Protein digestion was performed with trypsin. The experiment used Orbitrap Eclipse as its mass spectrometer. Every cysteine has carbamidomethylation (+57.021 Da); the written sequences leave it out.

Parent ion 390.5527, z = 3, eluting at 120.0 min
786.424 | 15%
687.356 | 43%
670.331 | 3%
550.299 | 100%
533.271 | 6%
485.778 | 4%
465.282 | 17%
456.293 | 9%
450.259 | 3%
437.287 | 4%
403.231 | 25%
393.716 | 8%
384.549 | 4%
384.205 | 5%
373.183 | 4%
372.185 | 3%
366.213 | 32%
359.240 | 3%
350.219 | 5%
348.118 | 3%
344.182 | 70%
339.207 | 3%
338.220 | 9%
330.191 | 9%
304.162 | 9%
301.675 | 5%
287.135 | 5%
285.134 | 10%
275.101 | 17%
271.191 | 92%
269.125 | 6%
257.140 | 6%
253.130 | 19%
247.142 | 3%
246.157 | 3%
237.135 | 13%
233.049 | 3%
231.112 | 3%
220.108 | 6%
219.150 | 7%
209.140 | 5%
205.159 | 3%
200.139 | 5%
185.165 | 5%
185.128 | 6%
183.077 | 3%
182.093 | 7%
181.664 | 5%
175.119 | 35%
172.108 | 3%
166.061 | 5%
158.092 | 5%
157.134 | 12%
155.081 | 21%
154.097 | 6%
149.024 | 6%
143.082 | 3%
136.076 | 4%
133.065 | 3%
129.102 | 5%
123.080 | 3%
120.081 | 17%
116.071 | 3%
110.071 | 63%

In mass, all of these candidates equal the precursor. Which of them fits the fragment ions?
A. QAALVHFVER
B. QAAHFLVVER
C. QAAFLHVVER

A, QAALVHFVER. Matched b and y fragment ions: 10 for A, 5 for B and 5 for C.

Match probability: 99%
Fragment assignments:
y4 550.299
y5++ 344.182
imm H 110.071
y5 687.356
y1 175.119
b4-H2O 366.213
y3 403.231
b3-H2O 253.130
imm F 120.081
b5-H2O 465.282
y6 786.424
internal VH 237.135
internal AL-CO 157.134
internal HF 285.134
y2 304.162
y6++ 393.716
b2-H2O 182.093
internal FV-CO 219.150
internal HF-CO 257.140
internal AL 185.128
y4-NH3 533.271
y2-NH3 287.135
b6-H2O++ 301.675
internal LVH 350.219
internal VHF 384.205
y1-NH3 158.092
internal VH-CO 209.140
p-H2O+++ 384.549
y8++ 485.778
a2 172.108
b2-NH3 183.077
y7++ 450.259
y5-NH3 670.331
internal FV 247.142
internal AA 143.082